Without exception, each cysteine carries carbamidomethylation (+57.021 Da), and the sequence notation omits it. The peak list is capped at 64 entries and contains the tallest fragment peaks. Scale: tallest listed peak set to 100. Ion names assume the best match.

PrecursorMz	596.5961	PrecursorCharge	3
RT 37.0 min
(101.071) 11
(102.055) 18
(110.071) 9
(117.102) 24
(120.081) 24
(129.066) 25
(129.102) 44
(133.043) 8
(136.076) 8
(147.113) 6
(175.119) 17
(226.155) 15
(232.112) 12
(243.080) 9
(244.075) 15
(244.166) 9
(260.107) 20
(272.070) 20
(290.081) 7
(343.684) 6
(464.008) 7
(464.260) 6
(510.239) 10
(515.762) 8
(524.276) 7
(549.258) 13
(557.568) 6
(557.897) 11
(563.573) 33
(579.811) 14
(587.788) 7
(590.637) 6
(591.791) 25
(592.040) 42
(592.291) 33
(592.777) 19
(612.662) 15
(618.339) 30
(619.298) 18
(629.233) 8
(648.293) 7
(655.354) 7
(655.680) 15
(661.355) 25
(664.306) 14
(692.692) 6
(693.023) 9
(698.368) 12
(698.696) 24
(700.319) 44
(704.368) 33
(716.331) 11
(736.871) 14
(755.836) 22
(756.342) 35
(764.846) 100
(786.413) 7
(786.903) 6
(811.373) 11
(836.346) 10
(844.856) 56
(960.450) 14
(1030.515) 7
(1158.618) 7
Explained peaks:
| m/z | ion |
|---|---|
| 175.119 | y1 +R |
| 619.298 | y5 |
| 960.450 | y8 +GFH |
| 549.258 | y9++ +H |
| 592.777 | y10++ +S |
| 700.319 | y12++ +SQ |
| 764.846 | y13++ +E |
| 844.856 | y14++ +C |
| 563.573 | y14+++ |
| 260.107 | b2 +VC |
| 648.293 | y11-NH3++ |
| 755.836 | y13-H2O++ |
| 836.346 | y14-NH3++ |
| 232.112 | a2 |
| 101.071 | immonium Q |
| 102.055 | immonium E |
| 110.071 | immonium H |
| 120.081 | immonium F |
| 133.043 | immonium C(cam) |
| 756.342 | y13-H2O++ iso1 |
Proposed sequence: VCESQSHGFHGLCNR (confidence 99%)
Mods: only the fixed ones
Formula: C72H110N26O24S2
Precursor mass error: +2.1 ppm
Explained intensity: 44%
Measured neutral mass: 1786.766 Da

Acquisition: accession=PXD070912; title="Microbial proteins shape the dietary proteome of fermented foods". Sample details: material: tempeh; extract: SDS lysate, S-Trap tryptic peptides. Digestion protease: trypsin. The instrument was Orbitrap Exploris 480, and the fragmentation method was HCD.